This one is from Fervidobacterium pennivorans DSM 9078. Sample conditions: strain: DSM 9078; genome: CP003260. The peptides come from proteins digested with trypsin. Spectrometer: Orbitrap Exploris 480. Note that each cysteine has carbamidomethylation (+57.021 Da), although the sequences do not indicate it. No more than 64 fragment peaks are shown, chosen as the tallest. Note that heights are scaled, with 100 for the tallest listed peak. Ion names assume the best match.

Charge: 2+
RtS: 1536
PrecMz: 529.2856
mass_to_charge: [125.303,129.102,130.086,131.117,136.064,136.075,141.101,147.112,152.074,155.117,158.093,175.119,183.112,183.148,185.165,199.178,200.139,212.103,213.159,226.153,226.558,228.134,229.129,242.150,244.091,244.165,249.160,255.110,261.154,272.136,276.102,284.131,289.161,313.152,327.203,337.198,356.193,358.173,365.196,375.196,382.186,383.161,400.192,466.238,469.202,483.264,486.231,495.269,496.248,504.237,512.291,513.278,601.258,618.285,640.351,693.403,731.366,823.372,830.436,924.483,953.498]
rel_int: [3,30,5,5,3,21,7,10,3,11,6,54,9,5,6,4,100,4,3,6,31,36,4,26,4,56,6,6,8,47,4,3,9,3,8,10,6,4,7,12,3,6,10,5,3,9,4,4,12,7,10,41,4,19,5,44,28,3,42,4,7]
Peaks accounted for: 147.112 y(1), 261.154 y(3), 375.196 y(4), 504.237 y(5), 618.285 y(6), 731.366 y(7), 830.436 y(8), 228.134 b(2), 327.203 b(3), 129.102 y(1)-H2O, 130.086 y(1)-NH3, 358.173 y(4)-NH3, 486.231 y(5)-H2O, 601.258 y(6)-NH3, 200.139 a(2)
Proposed sequence: NIVINENGGK (very high, 99%)
Modifications: none
Elemental formula: C44H76N14O16
Monoisotopic mass: 1056.5564 Da
Precursor error: +0.3 ppm
Share of listed intensity explained: 37%
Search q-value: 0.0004
Source protein: Valine--tRNA ligase (valS, H9UBI1)
Neutral mass: 1056.557 Da